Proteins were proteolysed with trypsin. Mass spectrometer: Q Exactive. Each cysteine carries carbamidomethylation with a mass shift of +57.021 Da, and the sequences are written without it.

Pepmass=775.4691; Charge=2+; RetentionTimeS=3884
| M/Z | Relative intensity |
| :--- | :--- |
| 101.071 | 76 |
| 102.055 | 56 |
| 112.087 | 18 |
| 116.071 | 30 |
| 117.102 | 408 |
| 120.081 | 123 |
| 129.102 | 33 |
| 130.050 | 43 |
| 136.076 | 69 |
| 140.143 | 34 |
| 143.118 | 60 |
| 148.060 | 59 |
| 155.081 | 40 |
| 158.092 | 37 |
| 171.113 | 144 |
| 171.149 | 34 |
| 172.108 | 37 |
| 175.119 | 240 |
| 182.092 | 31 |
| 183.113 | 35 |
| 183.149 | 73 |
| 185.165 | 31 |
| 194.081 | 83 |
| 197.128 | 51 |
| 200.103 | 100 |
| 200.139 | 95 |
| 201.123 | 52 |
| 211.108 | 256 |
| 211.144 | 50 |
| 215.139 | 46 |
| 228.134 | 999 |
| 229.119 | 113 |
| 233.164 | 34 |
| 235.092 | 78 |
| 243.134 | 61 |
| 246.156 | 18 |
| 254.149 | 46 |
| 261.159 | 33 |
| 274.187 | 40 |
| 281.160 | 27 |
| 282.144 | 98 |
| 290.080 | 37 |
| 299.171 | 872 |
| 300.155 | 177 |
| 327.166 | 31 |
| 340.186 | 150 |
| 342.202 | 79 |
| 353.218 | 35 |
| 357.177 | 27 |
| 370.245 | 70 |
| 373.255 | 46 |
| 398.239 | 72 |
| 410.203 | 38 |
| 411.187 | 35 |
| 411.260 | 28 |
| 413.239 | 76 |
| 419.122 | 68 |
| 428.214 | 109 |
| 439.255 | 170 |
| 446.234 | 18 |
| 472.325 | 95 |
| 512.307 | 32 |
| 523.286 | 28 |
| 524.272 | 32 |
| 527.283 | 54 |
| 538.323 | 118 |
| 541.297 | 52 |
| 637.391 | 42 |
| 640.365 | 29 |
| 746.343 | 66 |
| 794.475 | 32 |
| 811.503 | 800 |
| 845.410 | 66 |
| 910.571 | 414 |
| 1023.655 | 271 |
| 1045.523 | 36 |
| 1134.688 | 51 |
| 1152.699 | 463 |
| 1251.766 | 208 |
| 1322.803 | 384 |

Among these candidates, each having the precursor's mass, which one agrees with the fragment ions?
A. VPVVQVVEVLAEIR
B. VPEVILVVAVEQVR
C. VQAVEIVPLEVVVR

C.

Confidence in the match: 99%
Identified fragments: imm Q = 101.071, imm E = 102.055, imm R-NH3 = 112.087, int. AV-CO = 143.118, y1-NH3 = 158.092, int. AV = 171.113, int. QA-CO = 172.108, y1 = 175.119, int. PL-CO = 183.149, int. VP = 197.128, int. QA = 200.103, a2 = 200.139, int. VE-CO = 201.123, b2-NH3 = 211.108, int. PL = 211.144, int. EI-CO = 215.139, b2 = 228.134, int. VE = 229.119, int. EI = 243.134, y2 = 274.187, b3-H2O = 281.160, b3-NH3 = 282.144, b3 = 299.171, int. AVE = 300.155, int. PLE = 340.186, int. VEI = 342.202, a4 = 370.245, y3 = 373.255, b4 = 398.239, int. AVEI = 413.239, int. QAVE = 428.214, int. EIVP = 439.255, y4 = 472.325, b5 = 527.283, int. PLEVV = 538.323, int. PLEVVV = 637.391, b6 = 640.365, y7-NH3 = 794.475, y7 = 811.503, y8 = 910.571, y9 = 1023.655, y10-H2O = 1134.688, y10 = 1152.699, y11 = 1251.766, y12 = 1322.803